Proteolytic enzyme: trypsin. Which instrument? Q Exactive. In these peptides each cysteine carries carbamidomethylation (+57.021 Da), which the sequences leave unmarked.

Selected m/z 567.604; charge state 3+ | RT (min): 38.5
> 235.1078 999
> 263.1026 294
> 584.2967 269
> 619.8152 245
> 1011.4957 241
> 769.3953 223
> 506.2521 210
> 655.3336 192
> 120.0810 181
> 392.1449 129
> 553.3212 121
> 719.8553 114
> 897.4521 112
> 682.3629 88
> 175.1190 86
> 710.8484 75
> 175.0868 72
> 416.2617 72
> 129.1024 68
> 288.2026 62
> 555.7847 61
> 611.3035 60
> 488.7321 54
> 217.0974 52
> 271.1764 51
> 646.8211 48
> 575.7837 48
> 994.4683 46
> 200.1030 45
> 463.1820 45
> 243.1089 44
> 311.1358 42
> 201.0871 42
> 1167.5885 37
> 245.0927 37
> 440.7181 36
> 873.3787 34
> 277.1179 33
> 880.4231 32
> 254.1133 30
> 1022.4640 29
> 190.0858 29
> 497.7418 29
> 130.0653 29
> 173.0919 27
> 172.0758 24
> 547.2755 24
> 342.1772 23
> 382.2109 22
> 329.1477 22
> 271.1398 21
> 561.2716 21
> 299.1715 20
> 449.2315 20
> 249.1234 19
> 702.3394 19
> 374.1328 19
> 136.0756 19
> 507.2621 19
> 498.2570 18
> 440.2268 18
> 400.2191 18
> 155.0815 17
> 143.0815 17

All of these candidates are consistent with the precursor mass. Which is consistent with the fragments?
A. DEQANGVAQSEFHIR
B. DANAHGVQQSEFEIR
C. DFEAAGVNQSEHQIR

C, that is, DFEAAGVNQSEHQIR. The number of matched b and y ions is 2 for A, 2 for B and 19 for C.

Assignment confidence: very strong, 99%
Assignments: 235.1078 a2, 263.1026 b2, 584.2967 y10++, 619.8152 y11++, 1011.4957 y8, 769.3953 y6, 506.2521 y8++, 655.3336 y12++, 120.0810 immonium F, 392.1449 b3, 553.3212 y4, 719.8553 y13++, 897.4521 y7, 682.3629 y5, 175.1190 y1, 710.8484 y13-H2O++, 416.2617 y3, 288.2026 y2, 555.7847 y9++, 611.3035 y11-NH3++, 271.1764 y2-NH3, 646.8211 y12-NH3++, 575.7837 y10-NH3++, 994.4683 y8-NH3, 200.1030 internal AAG, 463.1820 b4, 243.1089 internal NQ, 201.0871 internal EA, 1167.5885 y10, 245.0927 b2-H2O, 440.7181 y7-NH3++, 277.1179 internal FE, 880.4231 y7-NH3, 497.7418 y8-NH3++, 173.0919 internal EA-CO, 547.2755 y9-NH3++, 342.1772 internal VNQ, 329.1477 internal EAAG, 271.1398 internal GVN, 299.1715 internal AAGV, 449.2315 y7++, 249.1234 internal FE-CO, 374.1328 b3-H2O, 440.2268 y7-H2O++, 143.0815 internal AA